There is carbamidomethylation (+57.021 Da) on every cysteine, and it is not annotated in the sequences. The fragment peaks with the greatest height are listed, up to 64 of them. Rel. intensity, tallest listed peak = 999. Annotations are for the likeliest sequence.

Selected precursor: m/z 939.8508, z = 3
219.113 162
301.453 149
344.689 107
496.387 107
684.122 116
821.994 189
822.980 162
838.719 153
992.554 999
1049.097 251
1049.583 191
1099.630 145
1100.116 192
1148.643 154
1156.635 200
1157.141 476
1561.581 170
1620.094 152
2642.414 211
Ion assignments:
y14 2+	821.994
y17 2+	992.554
y18 2+	1049.097
y19 2+	1099.630
y20 2+	1156.635
b2	219.113
y20 2+ M+1	1157.141
Proposed sequence: AFSSLNTLPEDLRPIVPLFCSVLTK
Assignment confidence: 90%
Molecular formula: C129H209N31O37S
Theoretical neutral mass: 2816.5146 Da
Source protein: Presequence protease, mitochondrial (Pitrm1, Q8K411)
Species: Mus musculus
Order not shown by the fragments: A1-F2, S3-L5, P9-D11, L12-K25

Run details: Taxonomy: Mus musculus. Conditions of this sample: strain: CT26; tumor type: colorectal cancer; extract: membrane-enriched fraction. Peptides were generated by digestion with trypsin. Instrument used: Q Exactive. Fragmentation used: HCD.